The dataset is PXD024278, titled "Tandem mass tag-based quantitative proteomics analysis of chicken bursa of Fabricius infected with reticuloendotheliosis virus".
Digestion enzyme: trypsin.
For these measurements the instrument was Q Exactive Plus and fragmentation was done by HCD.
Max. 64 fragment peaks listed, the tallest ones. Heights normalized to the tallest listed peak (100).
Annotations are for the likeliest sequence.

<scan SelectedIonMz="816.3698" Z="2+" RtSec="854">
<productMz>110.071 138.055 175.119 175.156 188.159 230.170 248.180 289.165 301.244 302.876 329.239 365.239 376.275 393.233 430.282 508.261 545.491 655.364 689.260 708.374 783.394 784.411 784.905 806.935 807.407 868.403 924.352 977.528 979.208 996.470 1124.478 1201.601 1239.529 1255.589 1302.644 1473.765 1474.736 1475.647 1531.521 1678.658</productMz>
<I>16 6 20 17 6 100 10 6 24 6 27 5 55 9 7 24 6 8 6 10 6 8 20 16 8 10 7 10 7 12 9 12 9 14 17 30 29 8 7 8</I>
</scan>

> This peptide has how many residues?
It has 11 residues.

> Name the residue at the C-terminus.
Arginine [R].

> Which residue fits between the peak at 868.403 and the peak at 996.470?
The gap equals 128.067 and corresponds to glutamine (Q), which has a residue mass of 128.059.

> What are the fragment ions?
{"y1+ +R": 175.119, "y7+": 924.352, "y9+ +TV": 1124.478, "y10+ +D": 1239.529, "b1+ +(+229.16)-Y": 393.233, "b2+ +D": 508.261, "b4+ +TV": 708.374, "b5+ +C(+57.02)": 868.403, "b6+ +Q": 996.470, "a1+": 365.239, "tag ion": 230.170}

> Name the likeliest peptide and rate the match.
(+229.16)-YDTVC(+57.02)QMNSER
Certainty: 0.99

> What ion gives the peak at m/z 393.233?
m/z 393.233 is due to b1+, that is, the first residue (Y), charge 1+.